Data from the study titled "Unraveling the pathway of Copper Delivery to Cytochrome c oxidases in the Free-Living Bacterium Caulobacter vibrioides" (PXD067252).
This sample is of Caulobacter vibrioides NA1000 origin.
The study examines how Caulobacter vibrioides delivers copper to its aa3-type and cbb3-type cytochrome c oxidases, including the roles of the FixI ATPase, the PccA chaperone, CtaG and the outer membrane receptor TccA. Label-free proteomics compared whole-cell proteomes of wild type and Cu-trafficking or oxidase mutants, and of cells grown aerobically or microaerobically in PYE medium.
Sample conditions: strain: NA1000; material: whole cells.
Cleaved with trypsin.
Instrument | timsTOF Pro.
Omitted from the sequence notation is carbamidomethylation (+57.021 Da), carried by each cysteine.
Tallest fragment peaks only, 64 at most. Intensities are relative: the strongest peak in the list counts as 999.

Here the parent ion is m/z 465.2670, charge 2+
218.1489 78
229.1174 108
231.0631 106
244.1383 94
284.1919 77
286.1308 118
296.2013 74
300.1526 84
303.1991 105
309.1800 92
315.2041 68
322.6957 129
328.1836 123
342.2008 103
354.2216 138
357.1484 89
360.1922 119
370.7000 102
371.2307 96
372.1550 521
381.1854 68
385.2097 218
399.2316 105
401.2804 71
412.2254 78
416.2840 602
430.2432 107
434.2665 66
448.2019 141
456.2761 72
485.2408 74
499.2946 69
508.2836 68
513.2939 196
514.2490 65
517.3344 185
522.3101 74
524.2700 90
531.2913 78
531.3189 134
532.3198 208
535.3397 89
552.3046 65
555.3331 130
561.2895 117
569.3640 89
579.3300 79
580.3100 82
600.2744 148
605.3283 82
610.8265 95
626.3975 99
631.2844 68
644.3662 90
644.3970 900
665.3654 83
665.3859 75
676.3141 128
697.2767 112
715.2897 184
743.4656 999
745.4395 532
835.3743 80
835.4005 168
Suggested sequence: SPDLLASVK
ID confidence: 65%
Also possible: anything else (prob. 35%)
Observed mass: 928.519 Da
Identified fragments: y3-H2O 315.2041, b5-H2O 508.2836, y5 517.3344, y7 745.4395